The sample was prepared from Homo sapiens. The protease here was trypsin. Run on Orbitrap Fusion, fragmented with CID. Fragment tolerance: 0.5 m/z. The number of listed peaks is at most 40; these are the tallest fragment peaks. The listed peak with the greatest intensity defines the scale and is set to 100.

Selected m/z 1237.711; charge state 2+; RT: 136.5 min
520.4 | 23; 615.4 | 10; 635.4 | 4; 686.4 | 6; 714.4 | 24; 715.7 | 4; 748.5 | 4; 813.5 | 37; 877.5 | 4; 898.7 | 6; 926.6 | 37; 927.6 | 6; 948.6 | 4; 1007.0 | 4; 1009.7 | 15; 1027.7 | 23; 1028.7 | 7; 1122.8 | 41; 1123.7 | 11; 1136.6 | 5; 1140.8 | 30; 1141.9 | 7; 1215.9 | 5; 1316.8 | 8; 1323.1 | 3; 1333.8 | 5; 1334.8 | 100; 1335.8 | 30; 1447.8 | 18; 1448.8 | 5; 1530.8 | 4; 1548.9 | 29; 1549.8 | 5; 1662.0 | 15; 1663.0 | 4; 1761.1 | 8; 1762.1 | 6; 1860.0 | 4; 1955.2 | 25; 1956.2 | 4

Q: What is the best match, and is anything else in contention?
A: [TMT6plex]-ITGNVVITLPTSTAELDGSK[TMT6plex]
Posterior probability: 0.99
Other possibilities: none close

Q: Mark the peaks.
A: 520.4 -> y3; 615.4 -> b4; 635.4 -> y4; 686.4 -> a5; 714.4 -> b5; 748.5 -> y5; 813.5 -> b6; 877.5 -> y6; 898.7 -> a7; 926.6 -> b7; 927.6 -> b7 M+1; 948.6 -> y7; 1009.7 -> b8-H2O; 1027.7 -> b8; 1028.7 -> b8 M+1; 1122.8 -> b9-H2O; 1136.6 -> y9; 1140.8 -> b9; 1141.9 -> b9 M+1; 1316.8 -> y11-H2O; 1334.8 -> y11; 1335.8 -> y11 M+1; 1447.8 -> y12; 1448.8 -> y12 M+1; 1530.8 -> y13-H2O; 1548.9 -> y13; 1549.8 -> y13 M+1; 1662.0 -> y14; 1663.0 -> y14 M+1; 1761.1 -> y15; 1762.1 -> y15 M+1; 1860.0 -> y16; 1955.2 -> b17

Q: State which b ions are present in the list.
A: b4, b5, b6, b7, b8, b9 and b17.

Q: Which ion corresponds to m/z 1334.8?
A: Assignment for m/z 1334.8: y11, i.e. the last 11 residues (PTSTAELDGSK), charge 1+.

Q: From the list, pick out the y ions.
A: y3, y4, y5, y6, y7, y9, y11, y12, y13, y14, y15 and y16.

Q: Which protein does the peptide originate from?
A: Dyslexia-associated protein KIAA0319-like protein (KIAA0319L, Q8IZA0), residues 697 to 716.